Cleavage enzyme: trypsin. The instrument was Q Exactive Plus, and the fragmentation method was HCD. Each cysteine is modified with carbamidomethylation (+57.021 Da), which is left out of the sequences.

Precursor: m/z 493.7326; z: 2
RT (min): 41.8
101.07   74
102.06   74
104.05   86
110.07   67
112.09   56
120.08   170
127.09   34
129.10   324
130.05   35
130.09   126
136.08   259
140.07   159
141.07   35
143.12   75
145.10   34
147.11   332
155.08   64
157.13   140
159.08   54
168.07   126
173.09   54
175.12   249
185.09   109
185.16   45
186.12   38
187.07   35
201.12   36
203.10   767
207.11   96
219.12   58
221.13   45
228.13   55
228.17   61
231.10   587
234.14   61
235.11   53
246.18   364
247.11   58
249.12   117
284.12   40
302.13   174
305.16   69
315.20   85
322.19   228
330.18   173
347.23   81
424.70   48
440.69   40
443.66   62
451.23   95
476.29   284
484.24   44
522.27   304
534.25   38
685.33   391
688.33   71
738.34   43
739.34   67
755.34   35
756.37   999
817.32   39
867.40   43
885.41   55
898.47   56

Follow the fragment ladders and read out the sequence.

Precursor m/z 493.7326 at 2+ works out to 985.451 Da neutral mass.

y series, C-terminal residue first, counted from water plus a proton (19.018):
y1 175.12: +156.10 = R
y2 322.19: +147.07 = F
y3 451.23: +129.04 = E
y4 522.27: +71.04 = A
y5 685.33: +163.06 = Y
y6 756.37: +71.04 = A
y7 885.41: +129.04 = E
Difference between MH+ and the last y ion: 101.05 = T

b ladder (N-terminus first), start = proton (1.007):
b2 231.10: +230.09 = possibly E + T, or M + V
b3 302.13: +71.03 = A

Peptide matched to the spectrum: TEAYAEFR, computed mass 985.451 Da.

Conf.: secure
Fragment annotation:
175.12,y1+
322.19,y2+
451.23,y3+
522.27,y4+
685.33,y5+
756.37,y6+
885.41,y7+
231.10,b2+
302.13,b3+
305.16,y2-NH3+
739.34,y6-NH3+
867.40,y7-H2O+
284.12,b3-H2O+
203.10,a2+
207.11,internal AY-CO
235.11,internal AY
102.06,Imm-E
112.09,Imm-R-NH3
120.08,Imm-F
136.08,Imm-Y